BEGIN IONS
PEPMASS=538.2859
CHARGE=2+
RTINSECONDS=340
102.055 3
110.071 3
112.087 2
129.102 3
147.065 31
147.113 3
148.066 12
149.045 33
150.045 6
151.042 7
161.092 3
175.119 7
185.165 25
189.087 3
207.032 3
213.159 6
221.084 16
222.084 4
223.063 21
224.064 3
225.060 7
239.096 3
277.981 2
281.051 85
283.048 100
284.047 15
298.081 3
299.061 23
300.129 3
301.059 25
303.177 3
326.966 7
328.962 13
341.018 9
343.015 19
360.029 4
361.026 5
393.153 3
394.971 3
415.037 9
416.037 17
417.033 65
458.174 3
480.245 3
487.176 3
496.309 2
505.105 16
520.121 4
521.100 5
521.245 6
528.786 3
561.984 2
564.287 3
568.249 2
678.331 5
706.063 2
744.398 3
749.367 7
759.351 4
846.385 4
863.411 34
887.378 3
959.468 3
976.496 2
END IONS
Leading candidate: VINANNFQR
Match probability: 90%
Theoretical neutral mass: 1074.5570 Da
Precursor mass error: +0.2 ppm
Matched intensity: 14%
Cleavages seen: 7 of 8
Measured neutral mass: 1074.557 Da
Assignments: 112.087 (imm R-NH3) | 175.119 (y1) | 185.165 (a2) | 213.159 (b2) | 303.177 (y2) | 564.287 (y4) | 678.331 (y5) | 749.367 (y6) | 846.385 (y7-NH3) | 863.411 (y7) | 959.468 (y8-NH3) | 976.496 (y8)

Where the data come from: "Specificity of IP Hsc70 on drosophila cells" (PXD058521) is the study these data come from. This one is from Drosophila melanogaster. Sample conditions: material: cells. Digestion enzyme: trypsin. Fragment spectra were generated by HCD and measured on Q Exactive HF.